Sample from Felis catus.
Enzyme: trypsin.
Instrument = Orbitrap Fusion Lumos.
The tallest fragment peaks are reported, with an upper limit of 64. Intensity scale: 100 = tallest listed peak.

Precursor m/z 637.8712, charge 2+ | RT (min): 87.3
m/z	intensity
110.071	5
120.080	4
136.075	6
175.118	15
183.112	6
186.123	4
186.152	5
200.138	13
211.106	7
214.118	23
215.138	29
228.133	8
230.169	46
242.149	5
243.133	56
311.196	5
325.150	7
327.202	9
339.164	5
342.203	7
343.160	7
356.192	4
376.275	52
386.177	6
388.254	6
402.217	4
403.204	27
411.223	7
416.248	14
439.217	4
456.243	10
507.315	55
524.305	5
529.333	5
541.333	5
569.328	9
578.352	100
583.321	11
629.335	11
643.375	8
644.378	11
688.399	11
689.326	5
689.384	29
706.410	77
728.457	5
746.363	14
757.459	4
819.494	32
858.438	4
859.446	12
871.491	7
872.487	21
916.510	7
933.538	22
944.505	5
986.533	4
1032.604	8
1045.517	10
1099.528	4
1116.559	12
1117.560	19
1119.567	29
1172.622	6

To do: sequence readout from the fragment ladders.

The precursor ion at m/z 637.8712 carries charge 2+, so its neutral mass is 1273.728 Da.

y series, read from the C-terminus, starting from water plus a proton (19.018):
y1 376.275: +357.257 = K(+229.16)
y2 507.315: +131.040 = M
y3 578.352: +71.037 = A
y4 706.410: +128.058 = Q
y5 819.494: +113.084 = L/I
y6 933.538: +114.044 = N
y7 1032.604: +99.066 = V
Subtract the last y ion from the whole peptide (MH+): 242.13 = perhaps E + L/I (order unknown)

The b series is read from the N-terminus and starts from a proton (1.007):
b2 243.133: +242.126 = perhaps E + L/I (order unknown)
b3 342.203: +99.070 = V
b4 456.243: +114.040 = N
b5 569.328: +113.085 = L/I

Partial sequence: (242.126 Da)VNLQAMK(tmt). L = Leu or Ile.

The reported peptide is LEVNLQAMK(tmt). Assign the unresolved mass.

LE weighs 242.127, for the gap of 242.126.
The whole peptide comes to 1273.727 Da, against 1273.728 measured.

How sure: 99%
Fragment matches: 376.275 -> y1, 507.315 -> y2, 578.352 -> y3, 706.410 -> y4, 819.494 -> y5, 933.538 -> y6, 1032.604 -> y7, 243.133 -> b2, 342.203 -> b3, 456.243 -> b4, 569.328 -> b5, 688.399 -> y4-H2O, 689.384 -> y4-NH3, 916.510 -> y6-NH3, 439.217 -> b4-NH3, 215.138 -> a2, 541.333 -> a5, 186.123 -> int VN-CO, 200.138 -> int NL-CO, 214.118 -> int VN, 228.133 -> int NL, 242.149 -> int LQ, 325.150 -> int EVN-H2O, 327.202 -> int VNL, 343.160 -> int EVN, 356.192 -> int NLQ, 230.169 -> intact tag